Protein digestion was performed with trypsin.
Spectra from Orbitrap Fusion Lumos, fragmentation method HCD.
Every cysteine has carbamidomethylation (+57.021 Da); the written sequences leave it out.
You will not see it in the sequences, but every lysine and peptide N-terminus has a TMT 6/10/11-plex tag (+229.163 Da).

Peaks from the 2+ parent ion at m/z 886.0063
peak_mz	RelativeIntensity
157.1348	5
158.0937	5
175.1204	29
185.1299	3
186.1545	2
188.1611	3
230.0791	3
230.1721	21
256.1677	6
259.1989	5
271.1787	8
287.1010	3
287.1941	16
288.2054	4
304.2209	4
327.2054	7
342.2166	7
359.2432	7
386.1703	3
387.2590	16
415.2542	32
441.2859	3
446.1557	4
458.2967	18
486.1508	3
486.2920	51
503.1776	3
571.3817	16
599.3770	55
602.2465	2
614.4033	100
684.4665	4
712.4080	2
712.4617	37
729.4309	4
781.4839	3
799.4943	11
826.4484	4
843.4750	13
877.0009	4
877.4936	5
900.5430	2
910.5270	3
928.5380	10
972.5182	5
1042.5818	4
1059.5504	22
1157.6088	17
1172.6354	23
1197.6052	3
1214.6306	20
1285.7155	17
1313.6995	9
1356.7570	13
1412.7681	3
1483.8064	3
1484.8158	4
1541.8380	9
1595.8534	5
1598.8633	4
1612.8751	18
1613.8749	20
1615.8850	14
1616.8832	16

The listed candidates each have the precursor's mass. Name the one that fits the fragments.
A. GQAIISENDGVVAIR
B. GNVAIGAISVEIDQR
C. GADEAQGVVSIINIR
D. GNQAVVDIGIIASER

A (GQAIISENDGVVAIR).

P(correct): 99%
Ions assigned: internal-AI-CO 157.1348 | y1-NH3 158.0937 | y1 175.1204 | internal-AI 185.1299 | internal-ND 230.0791 | whole tag 230.1721 | internal-GVV 256.1677 | a1 259.1989 | y2-NH3 271.1787 | internal-NDG 287.1010 | b1 287.1941 | y2 288.2054 | internal-GVVA 327.2054 | y3-NH3 342.2166 | y3 359.2432 | internal-NDGV 386.1703 | a2 387.2590 | b2 415.2542 | y4-NH3 441.2859 | internal-SEND 446.1557 | a3 458.2967 | b3 486.2920 | a4 571.3817 | b4 599.3770 | y6 614.4033 | a5 684.4665 | y7-NH3 712.4080 | b5 712.4617 | y7 729.4309 | b6-H2O 781.4839 | b6 799.4943 | y8-NH3 826.4484 | y8 843.4750 | prec-H2O++ 877.0009 | prec-NH3++ 877.4936 | a7 900.5430 | b7-H2O 910.5270 | b7 928.5380 | y9 972.5182 | b8 1042.5818 | y10 1059.5504 | b9 1157.6088 | y11 1172.6354 | b10-NH3 1197.6052 | b10 1214.6306 | y12 1285.7155 | b11 1313.6995 | y13 1356.7570 | b12 1412.7681 | b13 1483.8064 | y14 1484.8158